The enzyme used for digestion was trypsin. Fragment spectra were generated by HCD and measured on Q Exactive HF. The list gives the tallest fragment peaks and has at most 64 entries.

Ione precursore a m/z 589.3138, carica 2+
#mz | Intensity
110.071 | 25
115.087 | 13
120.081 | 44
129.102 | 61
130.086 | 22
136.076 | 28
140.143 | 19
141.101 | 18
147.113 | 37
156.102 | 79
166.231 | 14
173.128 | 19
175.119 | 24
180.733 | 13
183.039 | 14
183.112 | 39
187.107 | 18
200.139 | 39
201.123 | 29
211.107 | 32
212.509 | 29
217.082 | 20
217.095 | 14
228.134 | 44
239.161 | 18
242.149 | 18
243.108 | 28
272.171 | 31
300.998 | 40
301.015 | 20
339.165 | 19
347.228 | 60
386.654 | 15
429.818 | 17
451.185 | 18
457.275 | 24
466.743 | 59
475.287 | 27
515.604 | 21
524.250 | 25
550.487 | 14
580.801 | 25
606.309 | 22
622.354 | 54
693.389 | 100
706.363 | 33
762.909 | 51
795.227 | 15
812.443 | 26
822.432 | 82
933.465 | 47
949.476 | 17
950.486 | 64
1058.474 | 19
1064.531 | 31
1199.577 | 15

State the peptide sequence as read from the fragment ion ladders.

For precursor m/z 589.3138 and charge 2+: neutral mass 1176.613 Da.

The y series is read from the C-terminus and starts from water plus a proton (19.018):
y1 147.113: +128.095 = K
y? 347.228: +200.115 = a gap that may be L/I + S, or T + V (this step gives no order)
y? 475.287: +128.059 = Q
y? 622.354: +147.067 = F
y? 693.389: +71.035 = A
y? 822.432: +129.043 = E
y? 950.486: +128.054 = Q
y? 1064.531: +114.045 = N
MH+ exceeds the last y ion by 113.09, corresponding to L/I

Combined: LNQEAFQ<gap 200.115>K. These steps give only the mass of each gap. Leu and Ile weigh the same, so both are written L.

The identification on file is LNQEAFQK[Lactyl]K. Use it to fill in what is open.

200.115: K[Lactyl], 200.116 by calculation
Calculated mass 1176.614 Da; observed 1176.613 Da.

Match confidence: 90%
Assigned peaks: {"imm(F)": 120.08, "y1-H2O+": 129.10, "y1-NH3+": 130.09, "y1+": 147.11, "a2+": 200.14, "b2-NH3+": 211.11, "b2+": 228.13, "int. NQ": 243.11, "b3-NH3+": 339.17, "y2+": 347.23, "y3-H2O+": 457.28, "y7-H2O++": 466.74, "y3+": 475.29, "prec-NH3++": 580.80, "y4+": 622.35, "y5+": 693.39, "y6+": 822.43, "y7-NH3+": 933.47, "y7+": 950.49, "y8+": 1064.53}